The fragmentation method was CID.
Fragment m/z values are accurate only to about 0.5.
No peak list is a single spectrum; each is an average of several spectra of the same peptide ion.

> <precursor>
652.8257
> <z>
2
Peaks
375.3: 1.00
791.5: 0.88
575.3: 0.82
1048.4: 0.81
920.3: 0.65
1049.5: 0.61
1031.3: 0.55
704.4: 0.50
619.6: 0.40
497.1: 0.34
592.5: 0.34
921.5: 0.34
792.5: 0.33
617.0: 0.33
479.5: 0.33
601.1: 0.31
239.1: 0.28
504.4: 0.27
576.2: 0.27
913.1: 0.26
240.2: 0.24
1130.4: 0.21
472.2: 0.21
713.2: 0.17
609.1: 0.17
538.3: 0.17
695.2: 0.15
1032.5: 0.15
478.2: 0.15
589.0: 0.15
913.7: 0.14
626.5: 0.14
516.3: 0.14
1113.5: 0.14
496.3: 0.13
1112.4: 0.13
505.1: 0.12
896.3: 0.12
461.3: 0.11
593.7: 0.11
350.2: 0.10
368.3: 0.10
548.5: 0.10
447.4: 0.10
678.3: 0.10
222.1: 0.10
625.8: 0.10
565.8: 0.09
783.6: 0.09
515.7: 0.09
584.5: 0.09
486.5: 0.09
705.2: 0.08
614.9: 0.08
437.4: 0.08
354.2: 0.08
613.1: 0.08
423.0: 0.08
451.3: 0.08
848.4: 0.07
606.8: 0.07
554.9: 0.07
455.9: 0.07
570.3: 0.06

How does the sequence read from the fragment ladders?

Precursor (2+) at m/z 652.8257: neutral mass 1303.637 Da.

y ions read from the C-terminal end; the starting point is water plus a proton (19.018):
y? 375.3: +356.3 = an unread stretch
y? 504.4: +129.1 = E
y? 575.3: +70.9 = A
y? 704.4: +129.1 = E
y? 791.5: +87.1 = S
y? 920.3: +128.8 = E
y? 1048.4: +128.1 = K/Q
Taking the last y ion from MH+ leaves 256.2 = maybe K/Q + K/Q

Stepping through the b ions from the N-terminus, beginning from a proton (1.007):
b? 601.1: +600.1 = an unread stretch
b? 1130.4: +529.3 = an unread stretch
Step from the last b ion to MH+ less water: 156.2 = R

From b 1130.4, y 375.3 and the neutral mass: 200.0 = possibly A + E, or C + P, or L/I + S, or T + V (order not shown)

From these steps alone: <gap 256.2>(K/Q)ESEAE<gap 200.0>R.

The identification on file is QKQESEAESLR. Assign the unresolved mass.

QK weighs 256.154, for the gap of 256.2.
SL weighs 200.116, for the gap of 200.0.
The whole peptide comes to 1303.637 Da, against 1303.637 measured.

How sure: almost certain
Peak annotations: 375.3 = y3 | 504.4 = y4 | 575.3 = y5 | 704.4 = y6 | 791.5 = y7 | 920.3 = y8 | 1048.4 = y9 | 589.0 = y10^2+ | 601.1 = b5 | 1130.4 = b10 | 239.1 = b2-H2O | 368.3 = b3-NH3 | 496.3 = b4-H2O | 497.1 = b4-NH3 | 713.2 = b6-NH3 | 1112.4 = b10-H2O | 1113.5 = b10-NH3 | 576.2 = y5 13C | 792.5 = y7 13C | 1049.5 = y9 13C